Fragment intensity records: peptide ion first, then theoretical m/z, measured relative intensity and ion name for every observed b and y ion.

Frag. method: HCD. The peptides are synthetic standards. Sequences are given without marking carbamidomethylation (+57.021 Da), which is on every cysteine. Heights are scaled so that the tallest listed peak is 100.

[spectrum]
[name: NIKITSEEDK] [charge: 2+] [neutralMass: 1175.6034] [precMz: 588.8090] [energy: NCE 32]
Peak m/z, Rel. Int. %, label
147.113, 22, y1
228.134, 33, b2
262.140, 37, y2
356.229, 9, b3
391.182, 10, y3
469.313, 22, b4
475.245, 66, y8(2+)
520.225, 6, y4
531.787, 15, y9(2+)
570.361, 4, b5
607.257, 23, y5
657.393, 1, b6
708.305, 78, y6
786.436, 2, b7
821.389, 100, y7
915.478, 3, b8
949.484, 100, y8
1030.505, 6, b9
1062.568, 1, y9

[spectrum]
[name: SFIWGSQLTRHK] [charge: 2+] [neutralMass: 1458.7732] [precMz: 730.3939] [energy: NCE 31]
Peak m/z, Rel. Int. %, label
147.113, 13, y1
235.108, 94, b2
284.172, 14, y2
348.192, 37, b3
435.251, 3, y7(2+)
440.273, 11, y3
463.762, 8, y8(2+)
534.271, 12, b4
541.320, 19, y4
556.802, 66, y9(2+)
591.293, 8, b5
613.344, 41, y10(2+)
654.405, 14, y5
657.341, 6, b11(2+)
678.325, 2, b6
686.878, 6, y11(2+)
782.463, 11, y6
806.383, 1, b7
869.495, 23, y7
919.467, 2, b8
926.517, 100, y8
1112.596, 83, y9
1176.616, 14, b10
1225.680, 14, y10
1313.675, 5, b11

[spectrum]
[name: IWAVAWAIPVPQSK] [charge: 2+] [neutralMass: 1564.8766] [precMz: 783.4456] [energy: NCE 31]
Peak m/z, Rel. Int. %, label
147.113, 14, y1
234.145, 6, y2
300.171, 35, b2
371.208, 63, b3
459.256, 100, y4
470.276, 13, b4
541.313, 16, b5
655.377, 96, y6
768.461, 29, y7
798.430, 19, b7
839.499, 31, y8
911.514, 11, b8
1025.578, 53, y9
1096.615, 40, y10
1195.683, 14, y11
1266.720, 21, y12

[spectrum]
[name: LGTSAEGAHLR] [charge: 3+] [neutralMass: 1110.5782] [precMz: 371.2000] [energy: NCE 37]
Peak m/z, Rel. Int. %, label
171.113, 18, b2
175.119, 74, y1
213.135, 17, y3(2+)
248.653, 4, y4(2+)
277.164, 11, y5(2+)
288.203, 34, y2
341.685, 5, y6(2+)
359.193, 4, b4
377.204, 3, y7(2+)
425.262, 27, y3
496.299, 18, y4
553.320, 100, y5
682.363, 67, y6
753.400, 30, y7
840.432, 20, y8

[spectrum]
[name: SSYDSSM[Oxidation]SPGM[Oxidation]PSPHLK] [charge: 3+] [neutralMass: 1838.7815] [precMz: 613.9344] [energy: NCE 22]
Peak m/z, Rel. Int. %, label
147.113, 1, y1
175.071, 31, b2
260.197, 1, y2
338.135, 4, b3
339.700, 14, y6(2+)
413.218, 2, y7(2+)
453.162, 12, b4
490.255, 25, y9(2+)
494.309, 4, y4
533.771, 14, y10(2+)
540.194, 5, b5
607.289, 10, y11(2+)
650.805, 18, y12(2+)
678.393, 44, y6
694.321, 38, y13(2+)
751.834, 72, y14(2+)
774.261, 5, b7
833.366, 100, y15(2+)
847.345, 2, b16(2+)
861.293, 5, b8
876.882, 4, y16(2+)
882.450, 1, y8
979.503, 6, y9
1015.367, 5, b10
1162.403, 3, b11

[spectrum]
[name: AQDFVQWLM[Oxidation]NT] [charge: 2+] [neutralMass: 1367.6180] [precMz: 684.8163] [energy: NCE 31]
Peak m/z, Rel. Int. %, label
200.103, 79, b2
234.108, 24, y2
315.130, 100, b3
381.144, 48, y3
462.198, 34, b4
494.228, 34, y4
561.267, 30, b5
680.307, 18, y5
689.325, 17, b6
808.366, 15, y6
875.405, 15, b7
988.489, 11, b8

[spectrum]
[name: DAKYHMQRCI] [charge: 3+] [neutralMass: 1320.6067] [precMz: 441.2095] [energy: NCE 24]
Peak m/z, Rel. Int. %, label
132.102, 4, y1
187.071, 12, b2
292.133, 2, y2
308.148, 21, b5(2+)
315.166, 2, b3
354.170, 20, y5(2+)
373.668, 6, b6(2+)
422.699, 19, y6(2+)
437.697, 2, b7(2+)
448.234, 9, y3
504.231, 62, y7(2+)
515.748, 3, b8(2+)
568.279, 100, y8(2+)
576.292, 36, y4
595.763, 3, b9(2+)
603.797, 27, y9(2+)
615.289, 21, b5
707.333, 32, y5
844.392, 6, y6
1007.455, 3, y7

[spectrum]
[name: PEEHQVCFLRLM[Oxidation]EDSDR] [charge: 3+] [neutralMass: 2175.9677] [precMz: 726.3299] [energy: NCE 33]
Peak m/z, Rel. Int. %, label
175.119, 100, y1
227.103, 67, b2
290.146, 4, y2
356.145, 33, b3
377.178, 78, y3
492.205, 16, y4
493.204, 28, b4
575.780, 3, y9(2+)
621.247, 31, y5
621.263, 31, b5
648.811, 7, b10(2+)
649.314, 11, y10(2+)
720.331, 18, b6
729.329, 28, y11(2+)
778.863, 38, y12(2+)
778.871, 38, b12(2+)
842.893, 45, y13(2+)
843.392, 37, b13(2+)
881.367, 8, y7
900.906, 4, b14(2+)
911.422, 23, y14(2+)
975.943, 11, y15(2+)
1040.465, 6, y16(2+)

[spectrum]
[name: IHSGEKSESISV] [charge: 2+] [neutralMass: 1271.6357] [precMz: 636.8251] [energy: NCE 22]
Peak m/z, Rel. Int. %, label
118.086, 1, y1
205.118, 43, y2
251.150, 89, b2
318.202, 2, y3
338.182, 10, b3
405.234, 1, y4
478.228, 2, b9(2+)
524.246, 4, b5
534.770, 74, b10(2+)
578.286, 79, b11(2+)
580.283, 50, y11(2+)
652.341, 2, b6
739.373, 2, b7
749.404, 2, y7
868.416, 6, b8
935.468, 12, y9
955.448, 8, b9
1022.500, 100, y10
1068.532, 43, b10

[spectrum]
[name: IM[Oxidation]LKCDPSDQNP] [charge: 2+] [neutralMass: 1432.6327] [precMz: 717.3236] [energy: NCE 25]
Peak m/z, Rel. Int. %, label
116.071, 13, y1
230.114, 29, y2
261.127, 21, b2
358.172, 9, y3
374.211, 11, b3
602.770, 37, b10(2+)
657.284, 11, y6
659.792, 100, b11(2+)
660.782, 29, y11(2+)
777.363, 33, b6
961.448, 10, b8
1076.475, 9, b9
1204.534, 24, b10

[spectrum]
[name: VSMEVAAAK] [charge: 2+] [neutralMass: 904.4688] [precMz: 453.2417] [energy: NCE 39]
Peak m/z, Rel. Int. %, label
147.113, 63, y1
187.108, 43, b2
218.150, 82, y2
289.187, 82, y3
360.224, 100, y4
447.191, 24, b4
459.293, 62, y5
588.335, 48, y6
719.376, 28, y7
806.408, 39, y8

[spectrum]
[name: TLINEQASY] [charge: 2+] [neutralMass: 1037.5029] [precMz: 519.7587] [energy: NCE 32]
Peak m/z, Rel. Int. %, label
182.081, 100, y1
215.139, 19, b2
269.113, 30, y2
328.223, 3, b3
340.150, 3, y3
442.266, 4, b4
571.309, 10, b5
699.367, 6, b6
770.404, 4, b7
857.436, 3, b8

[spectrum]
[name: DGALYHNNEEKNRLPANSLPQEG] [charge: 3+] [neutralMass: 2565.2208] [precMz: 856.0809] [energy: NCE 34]
Peak m/z, Rel. Int. %, label
173.056, 29, b2
244.093, 80, b3
333.140, 18, y3
357.177, 26, b4
430.193, 100, y4
520.240, 7, b5
657.299, 24, b6
744.352, 10, y7
771.358, 18, b13(2+)
827.900, 21, b14(2+)
885.385, 7, b8
911.945, 8, b16(2+)
968.967, 14, b17(2+)
1012.483, 38, b18(2+)
1069.025, 25, b19(2+)
1117.551, 8, b20(2+)

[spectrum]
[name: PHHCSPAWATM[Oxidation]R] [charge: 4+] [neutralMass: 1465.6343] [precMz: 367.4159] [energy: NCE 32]
Peak m/z, Rel. Int. %, label
175.119, 66, y1
212.105, 17, y3(2+)
235.119, 68, b2
266.608, 19, b4(2+)
310.124, 50, b5(2+)
322.154, 41, y2
358.650, 48, b6(2+)
372.178, 32, b3
394.169, 28, b7(2+)
423.202, 100, y3
494.239, 75, y4
619.241, 45, b5
787.330, 26, b7